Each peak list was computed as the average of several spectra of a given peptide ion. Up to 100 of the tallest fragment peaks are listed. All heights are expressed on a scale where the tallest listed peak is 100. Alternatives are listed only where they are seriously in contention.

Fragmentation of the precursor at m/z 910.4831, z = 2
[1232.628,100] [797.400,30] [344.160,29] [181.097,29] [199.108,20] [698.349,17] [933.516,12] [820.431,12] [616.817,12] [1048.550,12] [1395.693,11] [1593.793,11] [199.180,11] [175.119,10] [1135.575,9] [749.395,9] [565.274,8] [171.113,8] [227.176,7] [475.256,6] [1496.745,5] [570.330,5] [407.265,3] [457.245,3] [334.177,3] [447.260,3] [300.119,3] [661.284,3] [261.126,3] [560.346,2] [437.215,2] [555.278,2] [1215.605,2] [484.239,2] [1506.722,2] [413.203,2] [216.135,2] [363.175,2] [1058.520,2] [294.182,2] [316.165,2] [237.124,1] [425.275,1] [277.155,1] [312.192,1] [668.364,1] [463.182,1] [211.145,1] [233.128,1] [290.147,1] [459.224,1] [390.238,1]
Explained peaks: PT-CO internal (171.113); y(1) (175.119); PT-H2O internal (181.097); PT internal (199.108); a(2) (199.180); LP internal (211.145); b(2) (227.176); YP-CO internal (233.128); YP internal (261.126); y(2) (290.147); LPT-H2O internal (294.182); PSD internal (300.119); LPT internal (312.192); b(4)-H2O (407.265); PSDL internal (413.203); b(4) (425.275); y(3) (437.215); PTYP internal (459.224); YPSD internal (463.182); LPTY internal (475.256); PSDLA internal (484.239); PSDLAA internal (555.278); y(4) (565.274); b(5)-H2O (570.330); y(11)(2+) (616.817); PTYPSD internal (661.284); y(12)(2+) (698.349); y(6) (749.395); y(14)(2+) (797.400); y(7) (820.431); y(8) (933.516); y(9) (1048.550); y(10) (1135.575); y(11)-NH3 (1215.605); y(11) (1232.628); y(12) (1395.693); y(13) (1496.745); y(14) (1593.793)
ID: ILPTYPSDLAAIQFDR
Estimated probability: 0.99
Molecular formula: C84H130N20O25
Calculated mass: 1818.9516 Da
Matched intensity: 87%
From protein: Anaerobic C4-dicarboxylate transporter DcuB (dcuB, P0ABN9)
Protein's organism: Escherichia coli
Stretches of unproven order: A11-I12

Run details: Sample origin: Escherichia coli. Frag. method: HCD.